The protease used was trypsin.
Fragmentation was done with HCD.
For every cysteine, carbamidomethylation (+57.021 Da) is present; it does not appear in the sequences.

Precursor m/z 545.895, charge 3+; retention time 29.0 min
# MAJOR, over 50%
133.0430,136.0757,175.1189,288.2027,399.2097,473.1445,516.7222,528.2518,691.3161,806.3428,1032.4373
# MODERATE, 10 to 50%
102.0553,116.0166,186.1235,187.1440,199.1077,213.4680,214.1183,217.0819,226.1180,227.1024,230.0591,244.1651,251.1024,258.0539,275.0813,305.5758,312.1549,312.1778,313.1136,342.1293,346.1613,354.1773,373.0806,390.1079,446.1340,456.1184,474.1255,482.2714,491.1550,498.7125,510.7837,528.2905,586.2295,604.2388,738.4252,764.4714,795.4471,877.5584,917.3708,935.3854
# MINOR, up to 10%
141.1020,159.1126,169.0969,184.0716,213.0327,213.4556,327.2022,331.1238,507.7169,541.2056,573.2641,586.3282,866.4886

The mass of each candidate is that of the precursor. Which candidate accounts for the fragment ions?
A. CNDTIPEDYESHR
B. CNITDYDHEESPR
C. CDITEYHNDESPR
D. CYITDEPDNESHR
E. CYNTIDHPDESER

Option A. A count of matched b and y ions gives 15 for A, 5 for B, 1 for C, 4 for D and 1 for E.

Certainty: 99%
Identified fragments:
y8^2 516.7222
y6 806.3428
y8 1032.4373
y1 175.1189
imm. Y 136.0757
y5 691.3161
b4-H2O 473.1445
y3 399.2097
a1 133.0430
y4 528.2518
int(PED) 342.1293
int(PE-CO) 199.1077
y7 935.3854
b4 491.1550
int(PE) 227.1024
b3 390.1079
b5-H2O 586.2295
b2 275.0813
b4-NH3 474.1255
b2-NH3 258.0539
b5 604.2388
int(NDT-H2O) 313.1136
y2 312.1778
y7-H2O 917.3708
y5^2 346.1613
imm. E 102.0553
b3-NH3 373.0806
int(DT) 217.0819
int(NDT) 331.1238
y8-H2O^2 507.7169
y9^2 573.2641